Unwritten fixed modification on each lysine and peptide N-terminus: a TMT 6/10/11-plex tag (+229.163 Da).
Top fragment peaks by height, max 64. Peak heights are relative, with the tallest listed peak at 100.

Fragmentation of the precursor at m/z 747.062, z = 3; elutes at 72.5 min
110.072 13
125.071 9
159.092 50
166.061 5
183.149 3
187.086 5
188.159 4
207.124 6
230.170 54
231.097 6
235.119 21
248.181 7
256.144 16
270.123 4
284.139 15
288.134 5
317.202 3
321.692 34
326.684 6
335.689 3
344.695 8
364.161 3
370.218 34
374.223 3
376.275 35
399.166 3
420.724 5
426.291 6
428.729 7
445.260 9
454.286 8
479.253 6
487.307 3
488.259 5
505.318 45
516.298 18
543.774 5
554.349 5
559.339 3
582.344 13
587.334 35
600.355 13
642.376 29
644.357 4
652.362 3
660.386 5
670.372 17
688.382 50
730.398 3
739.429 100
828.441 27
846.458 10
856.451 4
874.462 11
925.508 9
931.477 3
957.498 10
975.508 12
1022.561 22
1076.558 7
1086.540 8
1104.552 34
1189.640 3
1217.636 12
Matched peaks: [(376.275, "y1"), (505.318, "y2"), (642.376, "y3"), (321.692, "y3 2+"), (739.429, "y4"), (370.218, "y4 2+"), (925.508, "y5"), (1022.561, "y6"), (317.202, "b1"), (374.223, "b2"), (445.260, "b3"), (516.298, "b4"), (587.334, "b5"), (688.382, "b6"), (874.462, "b7"), (975.508, "b8"), (1104.552, "b9"), (1217.636, "b10"), (487.307, "y2-H2O"), (670.372, "b6-H2O"), (856.451, "b7-H2O"), (957.498, "b8-H2O"), (1086.540, "b9-H2O"), (559.339, "a5"), (660.386, "a6"), (846.458, "a7"), (1076.558, "a9"), (1189.640, "a10"), (207.124, "int. PH-CO"), (231.097, "int. TE"), (235.119, "int. PH"), (256.144, "int. PW-CO"), (270.123, "int. TW-H2O"), (284.139, "int. PW"), (288.134, "int. TW"), (364.161, "int. PHE"), (110.072, "imm(H)"), (159.092, "imm(W)"), (230.170, "cleaved tag")]
Sequences that fit:
1) SGAAATWTELPWPHEK [high]
Mods: only the fixed ones | Elemental formula: C98[13C]8H157N23[15N]2O28 | Intensity explained: 82% | Bond coverage: 15 of 15 | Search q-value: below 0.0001 | Taxon: Equus caballus | Order not fixed by the main ion series: none

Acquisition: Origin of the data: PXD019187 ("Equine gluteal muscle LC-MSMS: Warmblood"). This one is from Equus caballus. The protein sample was treated with trypsin for digestion. Mass spectrometer: Q Exactive HF.